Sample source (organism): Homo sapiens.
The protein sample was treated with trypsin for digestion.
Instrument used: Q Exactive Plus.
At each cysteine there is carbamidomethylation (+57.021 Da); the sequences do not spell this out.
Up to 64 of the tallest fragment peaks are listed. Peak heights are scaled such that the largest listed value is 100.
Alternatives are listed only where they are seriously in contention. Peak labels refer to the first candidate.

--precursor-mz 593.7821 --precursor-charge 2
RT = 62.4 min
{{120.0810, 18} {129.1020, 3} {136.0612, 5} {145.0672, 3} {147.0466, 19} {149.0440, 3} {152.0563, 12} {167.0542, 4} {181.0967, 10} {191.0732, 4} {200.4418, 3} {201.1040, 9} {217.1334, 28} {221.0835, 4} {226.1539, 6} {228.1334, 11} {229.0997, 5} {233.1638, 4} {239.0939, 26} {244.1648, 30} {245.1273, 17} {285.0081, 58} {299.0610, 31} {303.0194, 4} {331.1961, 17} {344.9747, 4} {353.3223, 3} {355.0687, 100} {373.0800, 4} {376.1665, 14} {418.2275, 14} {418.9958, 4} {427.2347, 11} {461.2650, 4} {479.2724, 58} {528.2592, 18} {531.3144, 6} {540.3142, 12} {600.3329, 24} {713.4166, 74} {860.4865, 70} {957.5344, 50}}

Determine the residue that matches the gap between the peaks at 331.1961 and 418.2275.
Gap: 87.0314 | Match: serine (S) | Residue mass: 87.0320

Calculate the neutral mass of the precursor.
That works out to 1185.550 Da: (m/z − 1.00728) × 2.

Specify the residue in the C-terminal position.
That is lysine (K).

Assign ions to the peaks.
[(120.0810, "immonium F"), (129.1020, "y1-H2O+"), (201.1040, "a2+"), (217.1334, "PF-CO internal"), (226.1539, "y2-H2O+"), (229.0997, "b2+"), (244.1648, "y2+"), (245.1273, "PF internal"), (331.1961, "y3+"), (376.1665, "b3+"), (418.2275, "y4+"), (479.2724, "y9-H3PO4++"), (528.2592, "y9++"), (531.3144, "y5+"), (600.3329, "y6-H3PO4+"), (713.4166, "y7-H3PO4+"), (860.4865, "y8-H3PO4+"), (957.5344, "y9-H3PO4+")]

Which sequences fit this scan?
MPFLS[+79.9663]ISSPK, 99%